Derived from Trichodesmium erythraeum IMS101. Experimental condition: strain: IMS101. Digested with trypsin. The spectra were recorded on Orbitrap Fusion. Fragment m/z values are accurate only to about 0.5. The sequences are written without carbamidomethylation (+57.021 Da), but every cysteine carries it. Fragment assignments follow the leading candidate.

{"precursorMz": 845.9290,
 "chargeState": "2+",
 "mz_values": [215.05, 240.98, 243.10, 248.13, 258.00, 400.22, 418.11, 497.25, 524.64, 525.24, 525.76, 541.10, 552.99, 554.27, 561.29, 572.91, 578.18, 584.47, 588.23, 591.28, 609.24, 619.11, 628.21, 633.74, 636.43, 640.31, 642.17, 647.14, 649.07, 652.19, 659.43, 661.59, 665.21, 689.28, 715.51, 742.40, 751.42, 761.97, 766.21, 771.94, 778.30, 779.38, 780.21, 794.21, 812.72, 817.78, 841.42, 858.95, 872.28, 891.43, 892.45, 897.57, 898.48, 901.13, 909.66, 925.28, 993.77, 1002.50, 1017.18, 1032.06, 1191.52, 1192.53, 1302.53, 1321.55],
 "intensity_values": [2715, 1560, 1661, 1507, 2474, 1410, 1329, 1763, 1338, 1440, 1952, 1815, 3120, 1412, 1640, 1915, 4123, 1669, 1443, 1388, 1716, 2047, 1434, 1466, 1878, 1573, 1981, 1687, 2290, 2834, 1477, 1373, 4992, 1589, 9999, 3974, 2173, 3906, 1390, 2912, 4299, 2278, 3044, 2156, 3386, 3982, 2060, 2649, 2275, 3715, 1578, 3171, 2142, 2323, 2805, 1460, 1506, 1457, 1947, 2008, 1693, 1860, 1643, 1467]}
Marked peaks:
ion	m/z
a2	215.05
b2	243.10
y2	248.13
y6	578.18
y7-H2O	647.14
y7	665.21
y8	778.30
y8+i	779.38
y9	891.43
y9+i	892.45
y10-H2O	1002.50
y12	1191.52
y13-H2O	1302.53
Best hit: IEQEGNELLSGSSVTK [highly likely]
PTMs: none
Formula: C70H119N19O29
Precursor error: +0.8 ppm
Explained intensity: 23%
Backbone bonds with an ion: 7 of 15
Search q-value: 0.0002
Measured neutral mass: 1689.843 Da
Order taken from the database: I1-E2, Q3-E4, G5-E7, G11-V14, T15-K16